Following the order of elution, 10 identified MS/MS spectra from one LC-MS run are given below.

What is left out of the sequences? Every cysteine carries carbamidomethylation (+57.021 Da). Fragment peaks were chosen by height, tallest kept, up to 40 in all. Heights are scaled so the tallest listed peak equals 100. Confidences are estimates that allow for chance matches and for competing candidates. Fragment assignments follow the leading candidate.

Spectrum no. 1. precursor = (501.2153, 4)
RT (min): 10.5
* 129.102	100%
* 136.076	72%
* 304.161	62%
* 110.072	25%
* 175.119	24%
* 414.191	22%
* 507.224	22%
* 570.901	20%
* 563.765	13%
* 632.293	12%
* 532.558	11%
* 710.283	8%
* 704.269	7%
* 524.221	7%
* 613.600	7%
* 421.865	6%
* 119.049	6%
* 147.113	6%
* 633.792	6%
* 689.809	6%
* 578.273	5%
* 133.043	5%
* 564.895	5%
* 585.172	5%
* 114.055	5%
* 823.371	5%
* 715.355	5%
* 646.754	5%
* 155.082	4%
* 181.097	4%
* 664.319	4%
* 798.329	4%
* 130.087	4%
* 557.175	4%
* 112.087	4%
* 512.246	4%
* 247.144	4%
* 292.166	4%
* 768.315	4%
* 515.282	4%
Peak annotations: 175.119 is y(1) | 304.161 is y(2) | 414.191 is y(6)^2 | 507.224 is y(8)^2 | 563.765 is y(9)^2 | 632.293 is y(10)^2 | 421.865 is y(10)^3 | 689.809 is y(11)^2 | 798.329 is y(13)^2 | 532.558 is y(13)^3 | 570.901 is y(14)^3 | 613.600 is y(15)^3 | 292.166 is b(2) | 524.221 is internal HRDD | 110.072 is imm. H | 112.087 is imm. R-17 | 133.043 is imm. C(cam) | 136.076 is imm. Y
Putative IDs:
#1 YKDGCDHIGEHRDDER, probability 99%
Explained intensity: 62%
Backbone bonds with an ion: 10 of 15

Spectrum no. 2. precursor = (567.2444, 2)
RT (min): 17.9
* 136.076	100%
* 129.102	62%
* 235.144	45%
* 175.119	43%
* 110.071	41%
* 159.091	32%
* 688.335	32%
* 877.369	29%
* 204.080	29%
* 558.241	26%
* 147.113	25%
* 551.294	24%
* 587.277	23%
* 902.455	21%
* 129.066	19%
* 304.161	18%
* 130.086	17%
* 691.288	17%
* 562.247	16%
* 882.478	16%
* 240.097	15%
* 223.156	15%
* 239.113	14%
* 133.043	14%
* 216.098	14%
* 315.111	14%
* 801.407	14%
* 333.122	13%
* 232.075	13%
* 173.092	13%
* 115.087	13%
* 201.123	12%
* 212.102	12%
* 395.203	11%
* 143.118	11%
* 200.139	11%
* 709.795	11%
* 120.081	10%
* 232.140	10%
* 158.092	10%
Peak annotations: 175.119 is y(1) | 304.161 is y(2) | 562.247 is y(4) | 691.288 is y(5) | 877.369 is y(6) | 158.092 is y(1)-17 | 239.113 is b(2)-18 | 240.097 is b(2)-17 | 558.241 is parent-18^2 | 159.091 is imm. W
Putative IDs:
#1 QQWEEEER, probability 99%
Explained intensity: 25%
Backbone bonds with an ion: 5 of 7
Likely co-fragmented peptide: CATITPDEAR (2+), giving 232.075 is b(2) | 333.122 is b(3) | 587.277 is y(5) | 801.407 is y(7) | 902.455 is y(8)

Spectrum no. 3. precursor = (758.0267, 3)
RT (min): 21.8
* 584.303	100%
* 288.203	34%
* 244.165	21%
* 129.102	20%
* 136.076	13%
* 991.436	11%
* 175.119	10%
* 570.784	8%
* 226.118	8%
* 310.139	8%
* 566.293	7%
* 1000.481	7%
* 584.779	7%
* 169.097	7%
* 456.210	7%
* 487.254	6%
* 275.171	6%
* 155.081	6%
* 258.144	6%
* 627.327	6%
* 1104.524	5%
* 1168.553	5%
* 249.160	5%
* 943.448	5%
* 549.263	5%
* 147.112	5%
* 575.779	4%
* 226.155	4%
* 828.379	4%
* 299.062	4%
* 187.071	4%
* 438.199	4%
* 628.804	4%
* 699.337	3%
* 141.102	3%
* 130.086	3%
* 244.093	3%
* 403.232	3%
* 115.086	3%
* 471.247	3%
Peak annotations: 147.112 is y(1) | 275.171 is y(2) | 487.254 is y(4) | 584.303 is y(5) | 699.337 is y(6) | 828.379 is y(7) | 991.436 is y(8) | 1104.524 is y(9) | 943.448 is b(9) | 1000.481 is b(10) | 549.263 is b(11)^2 | 1168.553 is b(12) | 584.779 is b(12)^2 | 129.102 is y(1)-18 | 130.086 is y(1)-17 | 258.144 is y(2)-17 | 566.293 is y(5)-18 | 226.118 is b(2)-17 | 575.779 is b(12)-18^2 | 141.102 is internal PA-28 | 155.081 is internal GP | 169.097 is internal PA | 187.071 is internal GE | 244.093 is internal DQ | 310.139 is internal DPP | 438.199 is internal PPDQ | 136.076 is imm. Y
Putative IDs:
#1 KNDKEAAGEGPALYEDPPDQK, probability 99%
Explained intensity: 70%
Backbone bonds with an ion: 11 of 20

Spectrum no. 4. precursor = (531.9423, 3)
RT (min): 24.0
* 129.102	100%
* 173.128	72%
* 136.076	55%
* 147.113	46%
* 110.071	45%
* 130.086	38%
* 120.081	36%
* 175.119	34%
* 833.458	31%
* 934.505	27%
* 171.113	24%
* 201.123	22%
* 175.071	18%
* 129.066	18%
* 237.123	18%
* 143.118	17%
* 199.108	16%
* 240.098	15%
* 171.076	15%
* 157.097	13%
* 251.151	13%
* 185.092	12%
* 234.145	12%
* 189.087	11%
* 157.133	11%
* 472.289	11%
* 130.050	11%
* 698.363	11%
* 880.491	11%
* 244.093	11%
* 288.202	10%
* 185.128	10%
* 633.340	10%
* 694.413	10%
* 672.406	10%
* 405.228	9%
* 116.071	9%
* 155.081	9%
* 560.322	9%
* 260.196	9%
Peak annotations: 147.113 is y(1) | 260.196 is y(2) | 694.413 is y(6) | 698.363 is y(13)^2 | 199.108 is b(2) | 129.102 is y(1)-18 | 130.086 is y(1)-17 | 201.123 is y(4)-17^2 | 171.113 is a(2) | 110.071 is imm. H | 136.076 is imm. Y
Putative IDs:
#1 TPSTTTSSHYLGTLK, probability 90%
Explained intensity: 43%
Backbone bonds with an ion: 4 of 14

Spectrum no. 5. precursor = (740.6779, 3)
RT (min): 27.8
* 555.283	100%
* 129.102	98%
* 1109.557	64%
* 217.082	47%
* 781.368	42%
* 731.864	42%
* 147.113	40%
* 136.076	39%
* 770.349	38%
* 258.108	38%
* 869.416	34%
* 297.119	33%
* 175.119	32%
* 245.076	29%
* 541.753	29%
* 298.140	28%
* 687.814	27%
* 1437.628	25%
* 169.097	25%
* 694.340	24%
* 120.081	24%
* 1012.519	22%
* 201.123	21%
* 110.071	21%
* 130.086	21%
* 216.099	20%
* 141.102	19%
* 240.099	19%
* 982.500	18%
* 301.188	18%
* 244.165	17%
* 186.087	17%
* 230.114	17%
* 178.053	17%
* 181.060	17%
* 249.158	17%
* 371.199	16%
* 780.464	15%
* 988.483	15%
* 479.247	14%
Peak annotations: 147.113 is y(1) | 479.247 is y(5) | 694.340 is y(7) | 781.368 is y(8) | 1437.628 is y(14) | 988.483 is y(19)^2 | 245.076 is b(2) | 541.753 is b(10)^2 | 129.102 is y(1)-18 | 130.086 is y(1)-17 | 217.082 is a(2) | 298.140 is internal EPA
Putative IDs:
#1 DEPAELKPDSEDLSSQSSASK, probability 90%
Explained intensity: 34%
Backbone bonds with an ion: 7 of 20

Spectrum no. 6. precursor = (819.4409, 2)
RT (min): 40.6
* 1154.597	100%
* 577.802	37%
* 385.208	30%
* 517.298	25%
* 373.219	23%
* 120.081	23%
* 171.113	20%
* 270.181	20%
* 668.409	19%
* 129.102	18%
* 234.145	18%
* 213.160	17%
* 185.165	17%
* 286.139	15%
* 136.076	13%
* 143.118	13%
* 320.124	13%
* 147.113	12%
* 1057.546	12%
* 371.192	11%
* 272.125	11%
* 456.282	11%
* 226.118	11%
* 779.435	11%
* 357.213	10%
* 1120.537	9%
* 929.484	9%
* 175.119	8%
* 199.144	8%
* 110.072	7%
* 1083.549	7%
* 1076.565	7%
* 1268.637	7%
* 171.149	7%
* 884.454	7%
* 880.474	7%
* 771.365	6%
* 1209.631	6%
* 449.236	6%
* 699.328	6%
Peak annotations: 175.119 is y(1) | 373.219 is y(3) | 668.409 is y(6) | 929.484 is y(8) | 1057.546 is y(10) | 1154.597 is y(11) | 577.802 is y(11)^2 | 213.160 is b(2) | 270.181 is b(3) | 385.208 is b(4) | 185.165 is a(2) | 357.213 is a(4) | 143.118 is internal LG-28 | 171.113 is internal LG | 171.149 is internal VV-28 | 199.144 is internal VV | 226.118 is internal PGA | 272.125 is internal GDV | 286.139 is internal LGD
Putative IDs:
#1 VLGDVPGACTPVVPTR, probability 99%
Explained intensity: 63%
Backbone bonds with an ion: 9 of 15

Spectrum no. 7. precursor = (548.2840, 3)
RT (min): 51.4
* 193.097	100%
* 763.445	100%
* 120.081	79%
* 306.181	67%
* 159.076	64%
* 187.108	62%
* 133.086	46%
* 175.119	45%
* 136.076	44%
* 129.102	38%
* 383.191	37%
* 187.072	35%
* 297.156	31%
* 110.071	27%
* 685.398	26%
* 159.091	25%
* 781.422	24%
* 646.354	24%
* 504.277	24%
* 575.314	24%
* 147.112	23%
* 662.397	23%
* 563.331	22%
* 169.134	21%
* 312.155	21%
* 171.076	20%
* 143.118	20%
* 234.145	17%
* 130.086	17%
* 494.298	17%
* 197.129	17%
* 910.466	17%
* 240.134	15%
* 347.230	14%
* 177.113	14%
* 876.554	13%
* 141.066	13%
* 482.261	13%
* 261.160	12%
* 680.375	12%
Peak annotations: 175.119 is y(1) | 504.277 is y(4) | 575.314 is y(5) | 646.354 is y(6) | 312.155 is b(3) | 187.108 is a(2)
Putative IDs:
#1 DVPVDAVATEAATIDR, probability 90%
Explained intensity: 16%
Backbone bonds with an ion: 5 of 15

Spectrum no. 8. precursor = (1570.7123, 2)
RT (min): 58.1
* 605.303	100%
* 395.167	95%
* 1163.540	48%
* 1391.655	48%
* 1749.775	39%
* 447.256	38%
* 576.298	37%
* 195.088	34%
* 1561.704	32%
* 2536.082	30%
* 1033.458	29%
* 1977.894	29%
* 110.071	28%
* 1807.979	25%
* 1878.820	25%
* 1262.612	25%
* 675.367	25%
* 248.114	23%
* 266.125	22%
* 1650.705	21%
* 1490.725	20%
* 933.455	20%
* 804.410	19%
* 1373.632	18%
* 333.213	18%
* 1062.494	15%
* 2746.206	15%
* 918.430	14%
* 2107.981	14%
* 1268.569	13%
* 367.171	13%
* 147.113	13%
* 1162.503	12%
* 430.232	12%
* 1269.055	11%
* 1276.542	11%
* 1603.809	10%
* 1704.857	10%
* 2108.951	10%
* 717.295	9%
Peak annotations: 147.113 is y(1) | 333.213 is y(3) | 447.256 is y(4) | 576.298 is y(5) | 675.367 is y(6) | 804.410 is y(7) | 933.455 is y(8) | 1062.494 is y(9) | 1163.540 is y(10) | 1262.612 is y(11) | 1391.655 is y(12) | 1490.725 is y(13) | 1603.809 is y(14) | 1704.857 is y(15) | 2107.981 is y(18) | 1268.569 is y(22)^2 | 1373.632 is y(24)^2 | 195.088 is b(2) | 266.125 is b(3) | 395.167 is b(4) | 605.303 is b(6) | 918.430 is b(9) | 1033.458 is b(10) | 1162.503 is b(11) | 1276.542 is b(12) | 1650.705 is b(15) | 1749.775 is b(16) | 1878.820 is b(17) | 1977.894 is b(18) | 430.232 is y(4)-17 | 248.114 is b(3)-18 | 367.171 is a(4) | 1561.704 is parent-18^2 | 110.071 is imm. H
Putative IDs:
#1 HGAEPLPSEDENCTLVEVTEEEVENSVK, probability 99%
Explained intensity: 90%
Backbone bonds with an ion: 22 of 27

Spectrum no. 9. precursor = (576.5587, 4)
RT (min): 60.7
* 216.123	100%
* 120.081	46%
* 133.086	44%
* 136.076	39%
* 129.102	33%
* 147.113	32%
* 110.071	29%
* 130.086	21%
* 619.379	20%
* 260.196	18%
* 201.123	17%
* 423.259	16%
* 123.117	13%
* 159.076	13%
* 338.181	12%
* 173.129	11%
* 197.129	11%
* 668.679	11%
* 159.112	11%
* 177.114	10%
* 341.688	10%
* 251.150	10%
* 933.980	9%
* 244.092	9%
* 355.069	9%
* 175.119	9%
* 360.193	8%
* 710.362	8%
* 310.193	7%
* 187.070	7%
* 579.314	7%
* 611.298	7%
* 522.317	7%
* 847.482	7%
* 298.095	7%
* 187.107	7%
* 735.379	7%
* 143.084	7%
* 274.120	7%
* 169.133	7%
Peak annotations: 147.113 is y(1) | 260.196 is y(2) | 423.259 is y(3) | 619.379 is y(5) | 310.193 is y(5)^2 | 847.482 is y(7) | 933.980 is y(15)^2 | 668.679 is y(16)^3 | 735.379 is y(18)^3 | 187.107 is b(2) | 710.362 is b(6) | 129.102 is y(1)-18 | 130.086 is y(1)-17 | 159.112 is a(2) | 169.133 is internal PV-28 | 173.129 is internal SL-28 | 197.129 is internal PV | 201.123 is internal SL | 244.092 is internal DQ | 251.150 is internal LH | 274.120 is internal CL | 298.095 is internal HC | 338.181 is internal SLH | 360.193 is internal PVY | 110.071 is imm. H | 120.081 is imm. F | 136.076 is imm. Y
Putative IDs:
#1 VSLHCLLDQFDKDLPVYLK, probability 99%
Explained intensity: 63%
Backbone bonds with an ion: 10 of 18

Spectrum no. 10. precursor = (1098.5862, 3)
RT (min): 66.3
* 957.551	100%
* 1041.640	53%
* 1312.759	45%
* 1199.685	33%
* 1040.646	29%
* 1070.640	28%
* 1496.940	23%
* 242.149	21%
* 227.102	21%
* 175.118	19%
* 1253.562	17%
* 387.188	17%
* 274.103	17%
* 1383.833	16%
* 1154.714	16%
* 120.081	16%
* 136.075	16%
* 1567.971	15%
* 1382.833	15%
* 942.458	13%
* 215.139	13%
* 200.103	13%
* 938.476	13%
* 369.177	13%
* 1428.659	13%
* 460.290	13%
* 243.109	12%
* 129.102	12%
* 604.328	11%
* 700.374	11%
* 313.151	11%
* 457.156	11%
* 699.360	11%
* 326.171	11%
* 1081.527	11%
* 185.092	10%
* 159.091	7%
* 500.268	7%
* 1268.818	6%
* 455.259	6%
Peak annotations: 175.118 is y(1) | 460.290 is y(4) | 957.551 is y(8) | 1070.640 is y(9) | 1199.685 is y(10) | 1312.759 is y(11) | 942.458 is b(9) | 1428.659 is b(13) | 159.091 is imm. W
Putative IDs:
#1 GEGQLTNLELDEEVLQNVLELPTWLAITR, probability 90%
Explained intensity: 36%
Backbone bonds with an ion: 8 of 28

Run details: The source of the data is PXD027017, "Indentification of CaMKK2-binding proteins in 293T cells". Material from Homo sapiens was analysed. Sample details: strain: HEK293T; material: cells; genotype: overexpression of Flag-CaMKK2; treatment: pull-down with bait Flag-CaMKK2; extract: anti-Flag immunoprecipitate. Proteolysis: trypsin. MS instrument: Q Exactive | fragmentation: HCD.